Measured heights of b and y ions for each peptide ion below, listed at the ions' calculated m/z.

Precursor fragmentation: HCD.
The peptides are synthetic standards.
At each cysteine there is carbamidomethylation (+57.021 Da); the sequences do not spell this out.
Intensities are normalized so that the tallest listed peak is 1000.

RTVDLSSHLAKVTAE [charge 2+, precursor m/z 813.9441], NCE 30
• x=148.060 y=150 <y1+>
• x=448.733 y=400 <b8++>
• x=472.251 y=310 <b4+>
• x=505.275 y=270 <b9++>
• x=540.793 y=570 <b10++>
• x=547.309 y=180 <y5+>
• x=604.841 y=750 <b11++>
• x=618.346 y=110 <y6+>
• x=654.375 y=1000 <b12++>
• x=672.367 y=80 <b6+>
• x=704.899 y=620 <b13++>
• x=740.418 y=650 <b14++>
• x=896.458 y=140 <b8+>
• x=1009.543 y=190 <b9+>
• x=1080.580 y=180 <b10+>

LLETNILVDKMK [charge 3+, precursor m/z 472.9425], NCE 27
• x=147.113 y=90 <y1+>
• x=203.628 y=10 <y3++>
• x=227.175 y=310 <b2+>
• x=278.153 y=80 <y2+>
• x=310.675 y=30 <y5++>
• x=356.218 y=30 <b3+>
• x=367.217 y=50 <y6++>
• x=406.248 y=120 <y3+>
• x=480.781 y=90 <y8++>
• x=521.275 y=280 <y4+>
• x=531.305 y=320 <y9++>
• x=571.309 y=210 <b5+>
• x=595.826 y=1000 <y10++>
• x=620.344 y=700 <y5+>
• x=652.368 y=780 <y11++>
• x=684.393 y=180 <b6+>
• x=733.428 y=660 <y6+>
• x=846.512 y=140 <y7+>
• x=960.555 y=120 <y8+>
• x=1061.602 y=120 <y9+>

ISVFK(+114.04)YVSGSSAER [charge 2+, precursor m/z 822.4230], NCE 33
• x=175.119 y=80 <y1+>
• x=201.123 y=80 <b2+>
• x=300.192 y=40 <b3+>
• x=304.162 y=20 <y2+>
• x=375.199 y=30 <y3+>
• x=447.260 y=20 <b4+>
• x=462.231 y=40 <y4+>
• x=549.263 y=50 <y5+>
• x=599.297 y=90 <y10++>
• x=606.284 y=220 <y6+>
• x=672.831 y=110 <y11++>
• x=689.398 y=70 <b5+>
• x=693.316 y=580 <y7+>
• x=722.365 y=30 <y12++>
• x=765.881 y=40 <y13++>
• x=792.385 y=510 <y8+>
• x=852.461 y=40 <b6+>
• x=951.530 y=30 <b7+>
• x=955.448 y=1000 <y9+>
• x=1197.586 y=300 <y10+>
• x=1344.654 y=190 <y11+>
• x=1443.723 y=30 <y12+>
• x=1530.755 y=20 <y13+>

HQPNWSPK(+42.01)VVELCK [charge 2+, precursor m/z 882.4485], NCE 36
• x=147.113 y=60 <y1+>
• x=266.125 y=1000 <b2+>
• x=307.143 y=380 <y2+>
• x=420.228 y=160 <y3+>
• x=549.270 y=170 <y4+>
• x=648.339 y=130 <y5+>
• x=663.300 y=40 <b5+>
• x=747.407 y=120 <y6+>
• x=750.332 y=100 <b6+>
• x=1014.565 y=460 <y8+>
• x=1017.490 y=60 <b8+>
• x=1101.597 y=120 <y9+>
• x=1215.627 y=40 <b10+>
• x=1498.772 y=210 <y12+>

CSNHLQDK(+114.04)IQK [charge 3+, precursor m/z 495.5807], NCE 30
• x=147.113 y=1000 <y1+>
• x=248.070 y=170 <b2+>
• x=275.171 y=410 <y2+>
• x=306.632 y=230 <b5++>
• x=370.661 y=140 <b6++>
• x=388.255 y=410 <y3+>
• x=499.172 y=690 <b4+>
• x=549.243 y=300 <b8++>
• x=562.315 y=440 <y8++>
• x=612.256 y=370 <b5+>
• x=619.336 y=560 <y9++>
• x=630.393 y=340 <y4+>
• x=662.852 y=780 <y10++>
• x=740.314 y=240 <b6+>
• x=745.420 y=660 <y5+>
• x=855.341 y=330 <b7+>
• x=873.479 y=350 <y6+>
• x=986.563 y=190 <y7+>

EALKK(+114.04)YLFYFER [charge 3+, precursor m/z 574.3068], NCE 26
• x=175.119 y=80 <y1+>
• x=201.087 y=80 <b2+>
• x=226.119 y=10 <y3++>
• x=304.162 y=50 <y2+>
• x=307.650 y=80 <y4++>
• x=314.171 y=20 <b3+>
• x=381.184 y=120 <y5++>
• x=424.237 y=30 <b6++>
• x=437.727 y=30 <y6++>
• x=451.230 y=410 <y3+>
• x=480.779 y=40 <b7++>
• x=554.313 y=60 <b8++>
• x=614.293 y=880 <y4+>
• x=635.845 y=30 <b9++>
• x=640.327 y=30 <y8++>
• x=684.404 y=10 <b5+>
• x=704.375 y=110 <y9++>
• x=760.917 y=180 <y10++>
• x=761.362 y=1000 <y5+>
• x=796.435 y=30 <y11++>
• x=847.467 y=50 <b6+>
• x=874.446 y=240 <y6+>
• x=960.551 y=70 <b7+>
• x=1037.509 y=20 <y7+>
• x=1107.620 y=10 <b8+>

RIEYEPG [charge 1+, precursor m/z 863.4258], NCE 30
• x=173.092 y=160 <y2+>
• x=270.192 y=50 <b2+>
• x=302.135 y=20 <y3+>
• x=399.235 y=340 <b3+>
• x=562.298 y=100 <b4+>
• x=691.341 y=1000 <b5+>
• x=788.394 y=30 <b6+>

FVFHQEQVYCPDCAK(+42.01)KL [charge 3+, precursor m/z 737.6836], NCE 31
• x=247.144 y=70 <b2+>
• x=260.197 y=170 <y2+>
• x=394.690 y=10 <b6++>
• x=430.302 y=110 <y3+>
• x=437.229 y=270 <y7++>
• x=458.719 y=200 <b7++>
• x=501.340 y=50 <y4+>
• x=508.253 y=80 <b8++>
• x=517.244 y=110 <y8++>
• x=531.271 y=80 <b4+>
• x=589.785 y=10 <b9++>
• x=659.330 y=100 <b5+>
• x=661.370 y=160 <y5+>
• x=776.397 y=90 <y6+>
• x=788.373 y=180 <b6+>
• x=873.450 y=1000 <y7+>
• x=916.431 y=620 <b7+>
• x=1015.500 y=600 <b8+>
• x=1033.480 y=290 <y8+>
• x=1178.563 y=220 <b9+>
• x=1196.544 y=110 <y9+>
• x=1338.594 y=50 <b10+>

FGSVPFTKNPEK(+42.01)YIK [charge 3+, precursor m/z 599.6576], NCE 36
• x=147.113 y=270 <y1+>
• x=205.097 y=640 <b2+>
• x=260.197 y=230 <y2+>
• x=292.129 y=590 <b3+>
• x=391.198 y=20 <b4+>
• x=410.234 y=100 <y6++>
• x=423.260 y=150 <y3+>
• x=531.303 y=60 <y8++>
• x=581.827 y=120 <y9++>
• x=593.366 y=250 <y4+>
• x=655.361 y=120 <y10++>
• x=703.888 y=670 <y11++>
• x=722.408 y=70 <y5+>
• x=753.422 y=20 <y12++>
• x=819.461 y=1000 <y6+>
• x=825.448 y=30 <y14++>
• x=933.504 y=570 <y7+>
• x=1061.599 y=230 <y8+>
• x=1162.647 y=350 <y9+>
• x=1309.715 y=120 <y10+>
• x=1406.768 y=110 <y11+>

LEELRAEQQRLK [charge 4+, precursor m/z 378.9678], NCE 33
• x=147.113 y=750 <y1+>
• x=243.134 y=120 <b2+>
• x=260.197 y=250 <y2+>
• x=401.233 y=30 <y6++>
• x=416.298 y=190 <y3+>
• x=436.751 y=50 <y7++>
• x=514.802 y=420 <y8++>
• x=544.357 y=450 <y4+>
• x=571.344 y=1000 <y9++>
• x=635.865 y=410 <y10++>
• x=672.415 y=300 <y5+>
• x=700.386 y=70 <y11++>
• x=801.458 y=40 <y6+>
• x=872.495 y=120 <y7+>

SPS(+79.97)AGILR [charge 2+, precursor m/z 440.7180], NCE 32
• x=175.119 y=500 <y1+>
• x=185.092 y=740 <b2+>
• x=288.203 y=270 <y2+>
• x=352.090 y=40 <b3+>
• x=397.202 y=840 <y7++>
• x=401.287 y=270 <y3+>
• x=458.309 y=1000 <y4+>
• x=480.149 y=20 <b5+>
• x=529.346 y=880 <y5+>
• x=696.344 y=270 <y6+>
• x=706.317 y=30 <b7+>

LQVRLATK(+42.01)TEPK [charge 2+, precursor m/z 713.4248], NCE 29
• x=147.113 y=70 <y1+>
• x=242.150 y=90 <b2+>
• x=244.166 y=1000 <y2+>
• x=373.208 y=40 <y3+>
• x=474.256 y=40 <y4+>
• x=476.801 y=30 <b8++>
• x=497.319 y=30 <b4+>
• x=527.324 y=30 <b9++>
• x=592.854 y=10 <y10++>
• x=644.361 y=20 <y5+>
• x=681.441 y=40 <b6+>
• x=745.409 y=30 <y6+>
• x=782.488 y=50 <b7+>
• x=816.446 y=20 <y7+>
• x=929.530 y=30 <y8+>
• x=952.594 y=80 <b8+>
• x=1053.641 y=80 <b9+>
• x=1182.684 y=780 <b10+>
• x=1184.700 y=70 <y10+>

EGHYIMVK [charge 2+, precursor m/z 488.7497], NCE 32
• x=147.113 y=1000 <y1+>
• x=187.071 y=10 <b2+>
• x=246.181 y=520 <y2+>
• x=324.130 y=450 <b3+>
• x=377.222 y=330 <y3+>
• x=395.718 y=830 <y6++>
• x=487.194 y=330 <b4+>
• x=490.306 y=290 <y4+>
• x=600.278 y=570 <b5+>
• x=653.369 y=630 <y5+>
• x=731.318 y=500 <b6+>
• x=790.428 y=70 <y6+>
• x=830.387 y=100 <b7+>
• x=847.449 y=40 <y7+>

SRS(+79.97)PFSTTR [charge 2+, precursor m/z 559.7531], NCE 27
• x=175.119 y=100 <y1+>
• x=244.140 y=110 <b2+>
• x=276.167 y=30 <y2+>
• x=377.214 y=60 <y3+>
• x=411.139 y=600 <b3+>
• x=464.246 y=100 <y4+>
• x=516.237 y=20 <y8++>
• x=655.260 y=60 <b5+>
• x=708.367 y=1000 <y6+>
• x=875.366 y=60 <y7+>